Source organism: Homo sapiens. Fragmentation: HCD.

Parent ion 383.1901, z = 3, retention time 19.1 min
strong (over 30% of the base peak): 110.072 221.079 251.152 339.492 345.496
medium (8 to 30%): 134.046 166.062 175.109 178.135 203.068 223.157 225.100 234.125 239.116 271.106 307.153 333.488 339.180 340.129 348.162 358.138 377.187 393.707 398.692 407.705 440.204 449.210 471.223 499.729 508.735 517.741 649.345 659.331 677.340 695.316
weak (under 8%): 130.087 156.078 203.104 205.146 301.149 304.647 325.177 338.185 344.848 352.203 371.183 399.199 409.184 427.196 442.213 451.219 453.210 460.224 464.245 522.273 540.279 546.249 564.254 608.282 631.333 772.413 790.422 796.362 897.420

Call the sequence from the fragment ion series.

Neutral precursor mass: 1146.548 Da, from m/z 383.1901 at charge 3+.

The y-ion series, read from the C-terminus, with a start of 19.018 (water plus a proton):
y1 134.046: +115.028 = D
y2 221.079: +87.033 = S
y3 358.138: +137.059 = H
y4 471.223: +113.085 = L/I
y5 608.282: +137.059 = H
y6 695.316: +87.034 = S
y7 796.362: +101.046 = T
y8 897.420: +101.058 = T
The whole peptide (MH+) lies 250.14 above the last y ion, matching a gap, perhaps H + L/I

b ladder, read from the N-terminal end, beginning with a proton (1.007):
b2 251.152: +250.145 = a gap, perhaps H + L/I
b3 352.203: +101.051 = T
b5 540.279: +188.076 = a gap, perhaps G + M, or S + T
b6 677.340: +137.061 = H
b7 790.422: +113.082 = L/I
Subtract the last b ion from the whole peptide (MH+, less water): 339.12 = a gap, left open

Result: [250.145]TTSHLHSD, incomplete where a mass is shown. L is written for L/I.

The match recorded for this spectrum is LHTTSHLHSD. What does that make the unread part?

LH accounts for the 250.145 gap (calc. 250.143).
Its calculated mass is 1146.542 Da, and the precursor gives 1146.548.

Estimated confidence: 0.99
Labelled peaks: y1 at 134.046; y2 at 221.079; y3 at 358.138; y4 at 471.223; y5 at 608.282; y5(2+) at 304.647; y6 at 695.316; y6(2+) at 348.162; y7 at 796.362; y8 at 897.420; y8(2+) at 449.210; y9(2+) at 517.741; y9(3+) at 345.496; b2 at 251.152; b3 at 352.203; b5 at 540.279; b6 at 677.340; b7 at 790.422; b8(2+) at 464.245; y2-H2O at 203.068; y3-H2O at 340.129; y4-H2O at 453.210; y8-H2O(2+) at 440.204; y9-H2O(2+) at 508.735; b5-H2O at 522.273; b6-H2O at 659.331; b7-H2O at 772.413; a2 at 223.157; a6 at 649.345; parent-H2O(3+) at 377.187; TT-CO internal at 175.109; TT internal at 203.104; SH internal at 225.100; HT internal at 239.116; SHL internal at 338.185; HTTS internal at 427.196; H immonium at 110.072